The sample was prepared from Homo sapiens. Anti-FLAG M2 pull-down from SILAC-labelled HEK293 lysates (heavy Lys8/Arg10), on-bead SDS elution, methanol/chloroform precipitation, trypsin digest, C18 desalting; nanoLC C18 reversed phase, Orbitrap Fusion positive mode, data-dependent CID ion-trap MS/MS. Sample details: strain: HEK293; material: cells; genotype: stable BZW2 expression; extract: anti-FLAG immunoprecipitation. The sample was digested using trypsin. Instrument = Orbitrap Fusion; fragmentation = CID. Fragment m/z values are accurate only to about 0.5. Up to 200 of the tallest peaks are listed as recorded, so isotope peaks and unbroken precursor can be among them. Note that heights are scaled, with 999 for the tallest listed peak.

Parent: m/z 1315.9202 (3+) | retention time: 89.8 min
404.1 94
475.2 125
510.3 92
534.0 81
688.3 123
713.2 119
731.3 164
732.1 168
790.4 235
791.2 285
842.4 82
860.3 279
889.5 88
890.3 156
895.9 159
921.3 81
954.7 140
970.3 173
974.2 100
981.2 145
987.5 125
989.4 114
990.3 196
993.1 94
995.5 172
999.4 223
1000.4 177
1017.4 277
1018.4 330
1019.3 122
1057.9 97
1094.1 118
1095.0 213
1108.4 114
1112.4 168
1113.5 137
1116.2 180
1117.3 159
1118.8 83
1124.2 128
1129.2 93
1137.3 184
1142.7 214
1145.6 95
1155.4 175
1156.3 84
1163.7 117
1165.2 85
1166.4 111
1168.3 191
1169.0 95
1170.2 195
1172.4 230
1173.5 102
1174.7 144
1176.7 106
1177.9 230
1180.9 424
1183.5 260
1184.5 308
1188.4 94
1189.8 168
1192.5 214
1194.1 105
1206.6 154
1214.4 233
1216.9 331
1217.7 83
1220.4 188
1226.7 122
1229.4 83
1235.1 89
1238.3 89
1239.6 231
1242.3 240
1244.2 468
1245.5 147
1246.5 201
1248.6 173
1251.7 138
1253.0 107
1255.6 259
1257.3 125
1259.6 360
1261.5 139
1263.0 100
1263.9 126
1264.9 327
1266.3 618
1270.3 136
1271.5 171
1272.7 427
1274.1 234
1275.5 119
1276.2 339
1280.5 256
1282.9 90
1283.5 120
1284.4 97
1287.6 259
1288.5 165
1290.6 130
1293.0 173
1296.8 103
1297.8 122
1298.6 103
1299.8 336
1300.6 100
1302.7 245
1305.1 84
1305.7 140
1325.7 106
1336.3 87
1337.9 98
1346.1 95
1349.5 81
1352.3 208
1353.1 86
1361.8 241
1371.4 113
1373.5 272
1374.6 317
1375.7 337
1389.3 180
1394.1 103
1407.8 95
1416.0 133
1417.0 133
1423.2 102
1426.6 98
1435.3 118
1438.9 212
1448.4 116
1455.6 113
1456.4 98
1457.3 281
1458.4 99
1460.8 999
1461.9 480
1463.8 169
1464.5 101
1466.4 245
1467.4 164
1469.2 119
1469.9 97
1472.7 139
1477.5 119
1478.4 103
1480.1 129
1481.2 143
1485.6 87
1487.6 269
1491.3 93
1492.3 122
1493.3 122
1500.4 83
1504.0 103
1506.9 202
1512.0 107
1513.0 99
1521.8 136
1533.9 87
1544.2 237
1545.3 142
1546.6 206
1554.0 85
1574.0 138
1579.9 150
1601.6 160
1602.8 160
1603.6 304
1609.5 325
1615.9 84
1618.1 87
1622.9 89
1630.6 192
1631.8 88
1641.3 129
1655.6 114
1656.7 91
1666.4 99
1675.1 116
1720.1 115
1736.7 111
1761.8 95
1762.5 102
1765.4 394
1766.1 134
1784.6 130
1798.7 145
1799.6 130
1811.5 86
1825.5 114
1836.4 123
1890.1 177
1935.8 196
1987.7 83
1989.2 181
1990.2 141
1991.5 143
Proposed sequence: [Carbamyl]-STEEQLEEQQQQEEEVEEVEVEQVQVEADAQEK
Match confidence: 40%
Lower-ranked matches: something unlisted (60%)
Assigned peaks: {"404.1": "y3", "475.2": "y4", "713.2": "b6-H2O", "731.3": "b6", "860.3": "b7", "999.4": "y9-H2O", "1017.4": "y9", "1094.1": "y19 2+", "1245.5": "b10", "1373.5": "b11 or y12", "1455.6": "y13-NH3", "1472.7": "y13", "1601.6": "y14", "1602.8": "y14 M+1", "1630.6": "b13", "1987.7": "b16"}